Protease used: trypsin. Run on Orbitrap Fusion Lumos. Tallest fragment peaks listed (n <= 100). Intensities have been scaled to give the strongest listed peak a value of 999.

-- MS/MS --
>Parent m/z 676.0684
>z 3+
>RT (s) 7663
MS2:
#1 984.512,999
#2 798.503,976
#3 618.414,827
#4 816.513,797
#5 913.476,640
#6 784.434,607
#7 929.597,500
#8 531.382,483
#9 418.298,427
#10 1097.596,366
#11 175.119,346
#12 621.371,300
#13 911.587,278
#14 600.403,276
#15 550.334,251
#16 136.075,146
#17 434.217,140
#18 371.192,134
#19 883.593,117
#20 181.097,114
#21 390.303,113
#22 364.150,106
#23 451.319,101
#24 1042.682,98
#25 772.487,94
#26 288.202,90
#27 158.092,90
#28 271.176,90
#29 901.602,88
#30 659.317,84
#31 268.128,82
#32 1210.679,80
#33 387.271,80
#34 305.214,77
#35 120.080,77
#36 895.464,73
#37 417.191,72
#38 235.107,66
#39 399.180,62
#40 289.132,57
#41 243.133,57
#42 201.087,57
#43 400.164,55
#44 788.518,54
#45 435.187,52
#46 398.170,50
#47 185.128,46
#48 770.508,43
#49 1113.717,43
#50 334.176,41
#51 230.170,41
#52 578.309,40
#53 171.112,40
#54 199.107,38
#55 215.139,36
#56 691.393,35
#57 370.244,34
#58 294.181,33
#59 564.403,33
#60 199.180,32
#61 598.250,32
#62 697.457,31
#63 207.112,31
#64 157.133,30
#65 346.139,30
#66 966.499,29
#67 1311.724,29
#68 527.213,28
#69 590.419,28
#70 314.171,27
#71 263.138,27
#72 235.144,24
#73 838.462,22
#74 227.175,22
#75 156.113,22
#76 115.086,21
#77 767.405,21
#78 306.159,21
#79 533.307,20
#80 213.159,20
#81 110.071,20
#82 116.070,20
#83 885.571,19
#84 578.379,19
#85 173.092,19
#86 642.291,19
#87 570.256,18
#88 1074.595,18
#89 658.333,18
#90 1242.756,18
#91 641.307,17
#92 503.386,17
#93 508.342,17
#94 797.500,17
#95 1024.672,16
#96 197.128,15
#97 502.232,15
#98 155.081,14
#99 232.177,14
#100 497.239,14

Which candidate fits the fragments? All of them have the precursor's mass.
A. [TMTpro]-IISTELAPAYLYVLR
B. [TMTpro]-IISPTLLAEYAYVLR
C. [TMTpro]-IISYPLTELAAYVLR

B = [TMTpro]-IISPTLLAEYAYVLR.

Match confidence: 0.99
Peaks accounted for:
m/z 175.12: y1 +R
m/z 288.20: y2 +L
m/z 387.27: y3 +V
m/z 550.33: y4 +Y
m/z 621.37: y5 +A
m/z 784.43: y6 +Y
m/z 913.48: y7 +E
m/z 984.51: y8 +A
m/z 1097.60: y9 +L
m/z 1210.68: y10 +L
m/z 1311.72: y11 +T
m/z 418.30: b1 +[TMTpro]-I
m/z 531.38: b2 +I
m/z 618.41: b3 +S
m/z 816.51: b5 +PT
m/z 929.60: b6 +L
m/z 1042.68: b7 +L
m/z 1113.72: b8 +A
m/z 1242.76: b9 +E
m/z 158.09: y1-17
m/z 271.18: y2-17
m/z 370.24: y3-17
m/z 533.31: y4-17
m/z 767.41: y6-17
m/z 895.46: y7-18
m/z 966.50: y8-18
m/z 600.40: b3-18
m/z 697.46: b4-18
m/z 798.50: b5-18
m/z 911.59: b6-18
m/z 1024.67: b7-18
m/z 390.30: a1
m/z 503.39: a2
m/z 590.42: a3
m/z 788.52: a5
m/z 901.60: a6
m/z 157.13: internal LA-28
m/z 171.11: internal PT-28
m/z 173.09: internal AE-28
m/z 181.10: internal PT-18
m/z 185.13: internal LA
m/z 197.13: internal TL-18
m/z 199.11: internal PT
m/z 199.18: internal LL-28
m/z 201.09: internal AE
m/z 207.11: internal YA-28
m/z 213.16: internal VL
m/z 215.14: internal TL
m/z 227.18: internal LL
m/z 235.11: internal YA
m/z 235.14: internal YV-28
m/z 263.14: internal YV
m/z 314.17: internal LAE
m/z 334.18: internal AYV
m/z 346.14: internal AEY-18
m/z 364.15: internal AEY
m/z 398.17: internal YAY
m/z 435.19: internal AEYA
m/z 497.24: internal YAYV
m/z 527.21: internal EYAY
m/z 136.08: Y immonium
m/z 305.21: tag ion